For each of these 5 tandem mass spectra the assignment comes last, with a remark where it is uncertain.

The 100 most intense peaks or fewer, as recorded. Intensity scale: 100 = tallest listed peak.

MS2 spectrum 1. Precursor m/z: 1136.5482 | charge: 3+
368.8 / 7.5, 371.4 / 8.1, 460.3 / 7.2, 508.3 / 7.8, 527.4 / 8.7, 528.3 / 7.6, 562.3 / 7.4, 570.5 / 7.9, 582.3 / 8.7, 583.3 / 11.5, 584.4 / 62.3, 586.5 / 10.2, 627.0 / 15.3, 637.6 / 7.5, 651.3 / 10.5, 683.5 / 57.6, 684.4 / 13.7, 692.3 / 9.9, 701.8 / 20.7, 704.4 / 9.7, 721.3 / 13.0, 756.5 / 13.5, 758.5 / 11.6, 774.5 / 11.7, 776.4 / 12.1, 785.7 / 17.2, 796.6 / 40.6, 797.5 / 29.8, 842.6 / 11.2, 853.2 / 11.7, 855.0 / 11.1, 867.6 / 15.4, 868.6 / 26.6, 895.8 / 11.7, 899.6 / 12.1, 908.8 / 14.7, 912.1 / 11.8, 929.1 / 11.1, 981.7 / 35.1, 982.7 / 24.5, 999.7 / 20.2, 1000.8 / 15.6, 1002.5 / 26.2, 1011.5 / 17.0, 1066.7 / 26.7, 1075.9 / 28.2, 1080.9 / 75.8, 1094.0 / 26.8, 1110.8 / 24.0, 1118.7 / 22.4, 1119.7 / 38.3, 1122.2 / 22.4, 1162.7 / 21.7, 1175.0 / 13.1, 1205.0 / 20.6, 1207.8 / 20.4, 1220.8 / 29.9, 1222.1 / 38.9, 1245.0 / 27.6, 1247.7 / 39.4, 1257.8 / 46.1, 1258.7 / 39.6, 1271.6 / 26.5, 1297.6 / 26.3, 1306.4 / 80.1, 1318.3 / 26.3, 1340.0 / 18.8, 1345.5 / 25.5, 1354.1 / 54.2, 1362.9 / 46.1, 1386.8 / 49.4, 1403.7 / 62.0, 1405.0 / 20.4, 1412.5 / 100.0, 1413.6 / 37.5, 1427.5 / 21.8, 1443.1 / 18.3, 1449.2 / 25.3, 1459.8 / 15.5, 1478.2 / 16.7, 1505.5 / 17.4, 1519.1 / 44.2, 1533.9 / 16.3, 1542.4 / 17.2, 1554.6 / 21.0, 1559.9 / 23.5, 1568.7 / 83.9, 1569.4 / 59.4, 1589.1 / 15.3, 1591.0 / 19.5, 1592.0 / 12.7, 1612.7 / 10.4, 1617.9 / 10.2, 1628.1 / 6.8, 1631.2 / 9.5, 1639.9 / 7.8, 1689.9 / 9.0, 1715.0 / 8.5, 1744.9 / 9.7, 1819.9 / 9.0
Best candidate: GQYGDVHIEFTPN(+0.98)ETGAGFEFENAIVGGVVPR (medium, 80%) / GQ(+0.98)YGDVHIEFTPNETGAGFEFENAIVGGVVPR (very low, 5%)
The doubt is over which residue is modified.
Source protein: Elongation factor G (fusA, A6QEJ9)
Marked peaks (best match): 1412.5: b26^2 | 1568.7: b30^2 | 1306.4: b24^2 | 1080.9: y21^2 | 584.4: y6 | 1403.7: b26-18^2 | 683.5: y7 | 1386.8: y13 | 1257.8: y12 | 1519.1: b29^2 | 796.6: y8 | 1258.7: y12 13C | 1247.7: b11 | 981.7: y10 | 1297.6: b24-18^2 | 982.7: y10 13C | 1110.8: y11 | 1559.9: b30-18^2 | 999.7: b9 | 1591.0: y15 | 1011.5: b19^2 | 1533.9: y14 | 1000.8: b9 13C | 1459.8: b13 | 867.6: y9 | 684.4: y7 13C | 1592.0: y15 13C | 929.1: b18-18^2 | 1689.9: b15 | 527.4: y5 | 371.4: y3

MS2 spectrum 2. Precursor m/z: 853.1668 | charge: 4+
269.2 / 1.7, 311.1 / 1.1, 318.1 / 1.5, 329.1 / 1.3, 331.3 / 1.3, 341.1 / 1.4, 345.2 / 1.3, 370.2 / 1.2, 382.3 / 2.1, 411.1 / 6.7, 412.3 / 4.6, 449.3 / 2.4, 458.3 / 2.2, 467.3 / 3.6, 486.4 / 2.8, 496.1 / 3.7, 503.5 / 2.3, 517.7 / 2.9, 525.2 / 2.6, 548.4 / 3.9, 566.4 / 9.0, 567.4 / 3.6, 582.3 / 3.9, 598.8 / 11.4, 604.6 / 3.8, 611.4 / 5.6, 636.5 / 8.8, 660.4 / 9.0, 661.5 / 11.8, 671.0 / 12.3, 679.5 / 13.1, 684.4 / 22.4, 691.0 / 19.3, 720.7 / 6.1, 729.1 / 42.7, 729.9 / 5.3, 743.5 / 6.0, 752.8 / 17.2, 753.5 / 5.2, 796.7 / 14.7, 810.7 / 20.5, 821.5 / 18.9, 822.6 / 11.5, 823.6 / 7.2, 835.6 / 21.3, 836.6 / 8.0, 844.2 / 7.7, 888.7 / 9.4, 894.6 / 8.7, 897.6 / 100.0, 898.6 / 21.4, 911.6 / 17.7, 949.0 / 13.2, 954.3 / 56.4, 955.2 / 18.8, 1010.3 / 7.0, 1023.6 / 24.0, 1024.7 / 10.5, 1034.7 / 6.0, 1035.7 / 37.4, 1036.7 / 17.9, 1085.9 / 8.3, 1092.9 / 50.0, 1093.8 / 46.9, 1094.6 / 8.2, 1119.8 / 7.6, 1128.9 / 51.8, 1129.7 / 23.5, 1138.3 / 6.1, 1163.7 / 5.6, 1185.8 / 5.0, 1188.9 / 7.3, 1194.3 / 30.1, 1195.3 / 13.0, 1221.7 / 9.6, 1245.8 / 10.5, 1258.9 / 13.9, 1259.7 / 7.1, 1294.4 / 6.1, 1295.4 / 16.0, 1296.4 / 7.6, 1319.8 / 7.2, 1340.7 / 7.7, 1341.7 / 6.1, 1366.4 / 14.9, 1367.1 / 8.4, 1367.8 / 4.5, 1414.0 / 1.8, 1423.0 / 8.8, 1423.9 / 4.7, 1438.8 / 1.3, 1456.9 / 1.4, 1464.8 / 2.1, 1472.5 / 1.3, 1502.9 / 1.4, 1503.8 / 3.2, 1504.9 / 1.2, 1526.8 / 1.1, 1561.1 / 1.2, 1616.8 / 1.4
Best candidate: K(+8.01)TGATVIGSAEMADYLSSYHGVENVHGMNIGGK(+8.01) (high, 99%)
Calculated monoisotopic mass: 3408.6413 Da
Precursor error: -0.9 ppm
Source protein: UPF0173 metal-dependent hydrolase NWMN_1601 (NWMN_1601, A6QHP1)
Order not shown by the fragments: K1-T5, G8-S9, Y19-H20, G21-V22, G27-N29, G31-K33
Marked peaks: 897.6: y17^2 | 954.3: y18^2 | 1128.9: y21^2 | 1092.9: y20^2 | 729.1: y14^2 or y20^3 | 1035.7: y19^2 | 1194.3: y22^2 | 1023.6: b11 | 684.4: y7 | 810.7: y15^2 | 691.0: y19^3 | 821.5: y8 | 911.6: y26^3 | 752.8: b15^2 or y21^3 | 1295.4: b25^2 | 1366.4: y26^2 | 796.7: y22^3 | 1258.9: y23^2 | 949.0: y27^3 | 679.5: b7 | 671.0: b14^2 | 661.5: b7-18 | 822.6: y8 13C | 598.8: y17^3 | 1024.7: b11 13C | 1245.8: b24^2 | 888.7: y17-18^2 | 660.4: y13^2 | 566.4: b6 | 636.5: y18^3 | 1423.0: y27^2 | 894.6: b10 | 1340.7: b14 | 1188.9: b23^2 | 1319.8: y13 | 1294.4: y24^2 | 1341.7: b14 13C | 1034.7: y10 | 1163.7: y11 | 548.4: b6-18 | 567.4: b6 13C | 467.3: b5 | 1503.8: b15 | 449.3: b5-18 | 382.3: y4 | 269.2: y3 | 1616.8: b16 | 1504.9: b15 13C

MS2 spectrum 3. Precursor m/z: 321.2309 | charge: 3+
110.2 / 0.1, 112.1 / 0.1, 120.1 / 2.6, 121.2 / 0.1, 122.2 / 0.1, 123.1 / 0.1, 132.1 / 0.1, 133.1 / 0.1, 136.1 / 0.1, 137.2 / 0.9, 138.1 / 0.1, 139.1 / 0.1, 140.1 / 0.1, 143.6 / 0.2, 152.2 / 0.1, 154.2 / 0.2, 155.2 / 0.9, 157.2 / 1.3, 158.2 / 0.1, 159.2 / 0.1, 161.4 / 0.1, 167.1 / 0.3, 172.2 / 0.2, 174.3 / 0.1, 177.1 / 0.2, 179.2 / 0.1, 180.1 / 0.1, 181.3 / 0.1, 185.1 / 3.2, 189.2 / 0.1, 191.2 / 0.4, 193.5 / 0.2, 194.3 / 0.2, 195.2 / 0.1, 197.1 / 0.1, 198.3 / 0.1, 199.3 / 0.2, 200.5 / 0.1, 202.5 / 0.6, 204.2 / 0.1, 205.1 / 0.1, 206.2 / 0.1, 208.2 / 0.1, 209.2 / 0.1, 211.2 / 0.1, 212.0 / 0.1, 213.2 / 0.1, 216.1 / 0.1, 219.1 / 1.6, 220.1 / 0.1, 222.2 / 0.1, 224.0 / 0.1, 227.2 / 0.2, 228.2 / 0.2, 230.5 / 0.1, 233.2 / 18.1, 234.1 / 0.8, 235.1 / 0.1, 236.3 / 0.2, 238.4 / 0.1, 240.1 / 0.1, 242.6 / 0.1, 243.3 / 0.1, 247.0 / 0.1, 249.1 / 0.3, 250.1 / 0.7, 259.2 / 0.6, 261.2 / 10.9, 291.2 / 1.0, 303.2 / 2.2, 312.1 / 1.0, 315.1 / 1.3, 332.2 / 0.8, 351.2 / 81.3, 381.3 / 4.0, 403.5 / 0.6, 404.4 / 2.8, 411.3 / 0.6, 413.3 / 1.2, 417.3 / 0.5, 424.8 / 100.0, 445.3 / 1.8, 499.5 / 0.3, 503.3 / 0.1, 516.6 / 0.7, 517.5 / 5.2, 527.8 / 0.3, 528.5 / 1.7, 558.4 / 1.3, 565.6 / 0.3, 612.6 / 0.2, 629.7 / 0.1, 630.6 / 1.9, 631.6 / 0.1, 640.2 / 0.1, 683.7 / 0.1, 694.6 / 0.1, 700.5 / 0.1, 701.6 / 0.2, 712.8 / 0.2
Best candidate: LFALLIK(+8.01)K(+8.01) (high, 99%)
Calculated monoisotopic mass: 960.6707 Da
Precursor error: +0.2 ppm
Source protein: Uncharacterized peptidase SAV1708 (SAV1708, Q99TF5)
Order not shown by the fragments: A3-L4, L5-K8
Marked peaks: 424.8: y7^2 | 351.2: y6^2 | 233.2: a2 | 261.2: b2 | 517.5: y4 | 120.1: immonium F

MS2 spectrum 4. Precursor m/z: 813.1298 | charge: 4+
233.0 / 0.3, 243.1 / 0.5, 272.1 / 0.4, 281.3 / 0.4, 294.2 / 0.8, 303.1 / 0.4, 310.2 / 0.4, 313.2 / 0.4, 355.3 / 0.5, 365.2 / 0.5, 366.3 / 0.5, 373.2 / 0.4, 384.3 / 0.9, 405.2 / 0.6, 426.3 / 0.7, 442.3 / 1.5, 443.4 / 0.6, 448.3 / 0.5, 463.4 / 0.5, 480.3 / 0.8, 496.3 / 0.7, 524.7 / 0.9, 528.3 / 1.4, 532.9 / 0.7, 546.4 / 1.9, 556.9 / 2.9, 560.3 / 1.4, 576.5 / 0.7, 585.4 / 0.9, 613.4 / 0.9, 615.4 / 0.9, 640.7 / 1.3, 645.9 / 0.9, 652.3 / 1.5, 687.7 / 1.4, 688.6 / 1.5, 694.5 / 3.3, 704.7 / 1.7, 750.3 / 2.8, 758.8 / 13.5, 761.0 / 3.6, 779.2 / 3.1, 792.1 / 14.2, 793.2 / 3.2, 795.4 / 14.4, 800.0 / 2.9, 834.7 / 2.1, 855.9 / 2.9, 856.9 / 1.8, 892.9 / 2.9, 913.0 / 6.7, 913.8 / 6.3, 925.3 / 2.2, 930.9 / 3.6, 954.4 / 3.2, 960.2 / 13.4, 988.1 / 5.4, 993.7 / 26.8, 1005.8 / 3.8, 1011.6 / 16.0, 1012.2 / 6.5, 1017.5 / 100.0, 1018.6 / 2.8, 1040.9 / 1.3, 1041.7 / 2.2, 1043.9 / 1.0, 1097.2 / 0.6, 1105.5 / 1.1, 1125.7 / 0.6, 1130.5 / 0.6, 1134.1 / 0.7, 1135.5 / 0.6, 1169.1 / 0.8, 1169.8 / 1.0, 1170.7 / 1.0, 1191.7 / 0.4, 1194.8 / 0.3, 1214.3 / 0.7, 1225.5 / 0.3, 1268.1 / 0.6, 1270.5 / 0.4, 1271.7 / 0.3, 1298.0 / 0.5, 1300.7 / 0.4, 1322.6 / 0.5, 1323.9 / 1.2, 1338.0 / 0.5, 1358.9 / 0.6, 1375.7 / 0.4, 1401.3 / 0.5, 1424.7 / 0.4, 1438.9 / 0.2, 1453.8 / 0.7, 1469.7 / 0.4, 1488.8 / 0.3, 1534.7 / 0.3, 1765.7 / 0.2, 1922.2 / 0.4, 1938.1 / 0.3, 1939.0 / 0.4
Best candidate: TVATSDNK(+8.01)DTQQQNQPEEDER(+10.01)QGLNGYR(+10.01) (fairly high, 90%)
Calculated monoisotopic mass: 3248.4924 Da
Precursor error: -0.7 ppm
Source protein: Uncharacterized protein (NWMN_2489, A0A0H3KJ14)
Order not shown by the fragments: T1-V2, D6-Q11, P16-E18, E20-R28
Marked peaks: 1017.5: y26^3 | 993.7: y25^3 | 792.1: y13^2 | 960.2: y24^3 | 913.0: y15^2 | 1012.2: b18^2 | 930.9: y23^3 | 694.5: y17^3 | 855.9: y14^2 | 556.9: y9^2 | 834.7: b15^2

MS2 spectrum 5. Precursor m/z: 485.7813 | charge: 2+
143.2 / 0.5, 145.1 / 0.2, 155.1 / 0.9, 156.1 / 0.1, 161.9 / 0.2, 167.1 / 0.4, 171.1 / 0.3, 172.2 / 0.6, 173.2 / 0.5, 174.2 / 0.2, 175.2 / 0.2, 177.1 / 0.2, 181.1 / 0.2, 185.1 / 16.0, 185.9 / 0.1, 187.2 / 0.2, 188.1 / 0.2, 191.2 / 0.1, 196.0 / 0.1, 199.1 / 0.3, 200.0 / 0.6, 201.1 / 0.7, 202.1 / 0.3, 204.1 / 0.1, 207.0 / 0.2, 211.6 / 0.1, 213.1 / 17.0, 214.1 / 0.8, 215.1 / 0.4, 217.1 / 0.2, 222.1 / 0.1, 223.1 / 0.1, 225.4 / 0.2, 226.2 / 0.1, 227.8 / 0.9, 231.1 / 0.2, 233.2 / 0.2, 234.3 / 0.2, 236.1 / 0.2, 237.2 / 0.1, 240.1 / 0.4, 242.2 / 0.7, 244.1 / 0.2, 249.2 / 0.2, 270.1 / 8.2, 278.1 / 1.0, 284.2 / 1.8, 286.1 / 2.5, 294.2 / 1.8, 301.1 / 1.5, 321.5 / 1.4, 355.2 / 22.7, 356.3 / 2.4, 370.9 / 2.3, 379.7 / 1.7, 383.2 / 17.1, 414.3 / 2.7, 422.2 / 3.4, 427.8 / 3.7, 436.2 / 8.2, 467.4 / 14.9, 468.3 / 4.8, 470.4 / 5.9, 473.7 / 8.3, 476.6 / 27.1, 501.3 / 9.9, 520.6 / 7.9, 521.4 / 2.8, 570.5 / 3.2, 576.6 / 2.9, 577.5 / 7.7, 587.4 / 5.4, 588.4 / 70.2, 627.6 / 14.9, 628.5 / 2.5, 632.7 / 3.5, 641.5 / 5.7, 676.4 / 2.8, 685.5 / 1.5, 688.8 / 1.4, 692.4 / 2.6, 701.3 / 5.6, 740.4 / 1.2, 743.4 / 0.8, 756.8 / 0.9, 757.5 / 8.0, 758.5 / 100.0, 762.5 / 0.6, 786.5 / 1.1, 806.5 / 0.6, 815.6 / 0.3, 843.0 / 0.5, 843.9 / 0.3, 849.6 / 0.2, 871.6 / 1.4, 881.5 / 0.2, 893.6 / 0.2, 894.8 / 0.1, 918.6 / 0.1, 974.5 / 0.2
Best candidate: VLGISSQTR(+10.01) (high, 99%)
Calculated monoisotopic mass: 969.5483 Da
Precursor error: -0.2 ppm
Source protein: Sigma factor sigB regulation protein (rsbU, A0A0H3KE27)
Order not shown by the fragments: Q7-R9
Marked peaks: 758.5: y7 | 588.4: y5 | 476.6: p-18^2 | 355.2: a4 | 383.2: b4 | 213.1: b2 | 185.1: y1 or a2 | 501.3: y4 | 436.2: y8^2 | 270.1: b3 | 470.4: b5 | 701.3: y6 | 414.3: y3 | 370.9: y7-18^2

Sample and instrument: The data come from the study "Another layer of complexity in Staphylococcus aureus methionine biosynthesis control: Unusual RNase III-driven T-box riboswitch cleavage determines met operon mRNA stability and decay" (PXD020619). The sample was sourced from Staphylococcus aureus subsp. aureus str. Newman. The enzyme used for digestion was trypsin. The fragment scans are low resolution (about ±0.5 m/z).